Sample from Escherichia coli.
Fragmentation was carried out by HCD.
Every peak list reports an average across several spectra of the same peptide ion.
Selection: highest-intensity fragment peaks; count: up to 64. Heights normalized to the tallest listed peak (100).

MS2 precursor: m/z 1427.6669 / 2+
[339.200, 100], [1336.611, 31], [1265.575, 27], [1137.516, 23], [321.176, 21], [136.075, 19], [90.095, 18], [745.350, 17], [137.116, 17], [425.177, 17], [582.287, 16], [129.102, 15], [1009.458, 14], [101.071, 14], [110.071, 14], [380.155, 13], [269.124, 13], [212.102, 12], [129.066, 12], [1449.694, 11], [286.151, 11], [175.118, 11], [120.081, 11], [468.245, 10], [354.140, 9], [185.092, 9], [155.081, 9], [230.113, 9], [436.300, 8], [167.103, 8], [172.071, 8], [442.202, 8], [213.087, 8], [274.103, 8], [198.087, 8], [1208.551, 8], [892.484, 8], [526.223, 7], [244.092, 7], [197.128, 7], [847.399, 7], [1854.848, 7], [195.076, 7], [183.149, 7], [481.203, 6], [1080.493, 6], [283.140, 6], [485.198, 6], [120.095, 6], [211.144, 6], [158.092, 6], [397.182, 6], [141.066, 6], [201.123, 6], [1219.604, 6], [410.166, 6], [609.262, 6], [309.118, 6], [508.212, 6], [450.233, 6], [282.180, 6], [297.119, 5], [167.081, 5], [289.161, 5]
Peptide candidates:
1) AGNAQTTGDLAGANYIAGAGAYTYNEPGR[Label:13C(6)15N(4)] 99%
PTMs: a heavy SILAC label on R29
Formula: C115[13C]6H182N32[15N]4O44
Theoretical neutral mass: 2853.3193 Da
Bonds covered: 14 of 28
From protein: Ferrienterobactin receptor (fepA, P05825)
Protein's organism: Escherichia coli
Stretches of unproven order: A1-G2, N3-Q5, T6-A11, G12-Y15, Y22-T23, P27-R29
Peaks accounted for:
mz,ion
101.071,a2
129.066,b2
136.075,immonium Y
155.081,int(PG)
172.071,int(GN)
212.102,int(QT-H2O)
230.113,int(QT)
244.092,int(NE)
274.103,int(TGD)
297.119,b4-NH3
339.200,y3
425.177,b5-NH3
442.202,b5
450.233,y4-H2O
468.245,y4
526.223,b6-NH3
582.287,y5
745.350,y6
1009.458,y8
1080.493,y9
1137.516,y10
1208.551,y11
1265.575,y12
1336.611,y13
1449.694,y14
1854.848,y18